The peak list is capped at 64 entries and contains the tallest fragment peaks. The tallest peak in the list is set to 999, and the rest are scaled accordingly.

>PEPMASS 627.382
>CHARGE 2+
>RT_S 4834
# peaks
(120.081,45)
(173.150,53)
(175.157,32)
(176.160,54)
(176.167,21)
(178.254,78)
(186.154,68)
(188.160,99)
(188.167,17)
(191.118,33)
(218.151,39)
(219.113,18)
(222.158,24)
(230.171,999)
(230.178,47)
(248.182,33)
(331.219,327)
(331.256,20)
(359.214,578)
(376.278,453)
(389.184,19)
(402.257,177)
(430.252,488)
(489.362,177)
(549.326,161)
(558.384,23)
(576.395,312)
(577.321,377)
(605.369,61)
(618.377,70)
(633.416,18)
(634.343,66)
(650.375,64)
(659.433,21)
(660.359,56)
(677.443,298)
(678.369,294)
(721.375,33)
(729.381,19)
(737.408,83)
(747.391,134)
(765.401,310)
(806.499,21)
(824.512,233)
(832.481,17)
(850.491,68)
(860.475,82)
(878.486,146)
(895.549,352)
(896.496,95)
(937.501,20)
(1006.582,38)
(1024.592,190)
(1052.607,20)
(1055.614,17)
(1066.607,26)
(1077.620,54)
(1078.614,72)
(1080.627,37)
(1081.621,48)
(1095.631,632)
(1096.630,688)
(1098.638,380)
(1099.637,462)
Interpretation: [+229.1629]-EAFTSLK[+229.1629]
Est. probability: 99%
Other possibilities: none in contention
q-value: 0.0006
From protein: Molybdenum ABC transporter, periplasmic molybdate-binding protein (Dhaf_4560, B8FWR3)
Residues: 173-179
Species: Desulfitobacterium hafniense
Peak identities: 376.278 [y1 +K[+229.1629]], 489.362 [y2 +L], 576.395 [y3 +S], 677.443 [y4 +T], 824.512 [y5 +F], 895.549 [y6 +A], 359.214 [b1 +[+229.1629]-E], 430.252 [b2 +A], 577.321 [b3 +F], 678.369 [b4 +T], 765.401 [b5 +S], 878.486 [b6 +L], 558.384 [y3-H2O], 659.433 [y4-H2O], 806.499 [y5-H2O], 660.359 [b4-H2O], 747.391 [b5-H2O], 860.475 [b6-H2O], 331.219 [a1], 402.257 [a2], 549.326 [a3], 650.375 [a4], 737.408 [a5], 850.491 [a6], 618.377 [parent-H2O^2+], 191.118 [AF-CO internal], 219.113 [AF internal], 120.081 [Imm-F], 230.171 [intact tag]

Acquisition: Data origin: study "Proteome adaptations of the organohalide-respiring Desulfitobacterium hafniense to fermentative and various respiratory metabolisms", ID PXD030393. Species sampled: Desulfitobacterium hafniense DCB-2. The sample: strain: DCB-2; material: cells; extract: OFF-Gel peptide fraction; fraction: 06. Proteolytic enzyme: trypsin. Which instrument and fragmentation? Orbitrap Fusion Lumos and HCD.